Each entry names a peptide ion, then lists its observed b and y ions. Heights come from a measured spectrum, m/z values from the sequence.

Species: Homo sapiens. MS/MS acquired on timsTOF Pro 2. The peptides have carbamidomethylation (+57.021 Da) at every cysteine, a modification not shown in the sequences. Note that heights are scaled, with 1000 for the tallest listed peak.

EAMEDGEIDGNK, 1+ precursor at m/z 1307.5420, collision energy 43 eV
1161.436/237 "b11"
762.261/269 "b7"
732.352/295 "y7"
546.288/1000 "y5"
461.170/699 "b4"
433.204/641 "y4"
318.177/647 "y3"

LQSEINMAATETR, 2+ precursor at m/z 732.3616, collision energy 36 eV
1222.573/775 "y11"
1006.499/1000 "y9"
893.415/712 "y8"
887.429/802 "b8"
779.372/604 "y7"
648.331/811 "y6"
577.294/847 "y5"
571.309/514 "b5"
458.225/685 "b4"
405.209/937 "y3"

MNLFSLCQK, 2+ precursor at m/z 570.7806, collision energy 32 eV
1009.514/910 "y8"
895.471/862 "y7"
782.387/876 "y6"
635.318/704 "y5"
593.275/634 "b5"
548.286/62 "y4"
435.202/1000 "y3"
359.175/841 "b3"
246.091/662 "b2"

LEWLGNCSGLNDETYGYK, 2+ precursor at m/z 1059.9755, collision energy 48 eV
1690.738/555 "y15"
1577.654/456 "y14"
1488.642/500 "b13"
1406.589/170 "y12"
1359.600/396 "b12"
1246.559/412 "y11"
1159.527/203 "y10"
1017.446/275 "b9"
989.421/615 "y8"
960.424/522 "b8"
875.378/406 "y7"
873.392/374 "b7"
760.351/253 "y6"
713.362/324 "b6"
631.309/275 "y5"
599.319/390 "b5"
542.297/500 "b4"
530.261/791 "y4"
429.213/500 "b3"
367.198/1000 "y3"
243.134/637 "b2"

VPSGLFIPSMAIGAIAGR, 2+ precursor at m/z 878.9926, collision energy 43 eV
1156.651/462 "y12"
1043.567/815 "y11"
946.514/582 "y10"
811.471/299 "b8"
728.441/484 "y8"
714.419/1000 "b7"
657.404/408 "y7"
601.334/984 "b6"
544.320/516 "y6"
454.266/533 "b5"
341.182/462 "b4"

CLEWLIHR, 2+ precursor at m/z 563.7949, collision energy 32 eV
966.552/395 "y7"
853.468/1000 "y6"
724.425/391 "y5"
589.244/476 "b4"
538.346/742 "y4"
425.262/226 "y3"
403.165/335 "b3"
312.178/516 "y2"

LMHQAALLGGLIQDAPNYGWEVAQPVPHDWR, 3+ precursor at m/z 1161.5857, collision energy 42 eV
1654.819/513 "b30(2+)"
1551.283/705 "y28(2+)"
1532.825/558 "b15"
1140.068/474 "b21(2+)"
1105.554/141 "y9"
1034.517/506 "y8"
1011.484/750 "y17(2+)"
982.507/846 "b19(2+)"
975.966/564 "y16(2+)"
935.513/333 "b9"
906.458/570 "y7"
878.492/359 "b8"
870.418/423 "y14(2+)"
765.408/577 "b7"
710.337/846 "y5"
652.324/442 "b6"
602.815/718 "y10(2+)"
581.286/506 "b5"
510.249/276 "b4"
476.225/647 "y3"
382.191/545 "b3"
361.198/1000 "y2"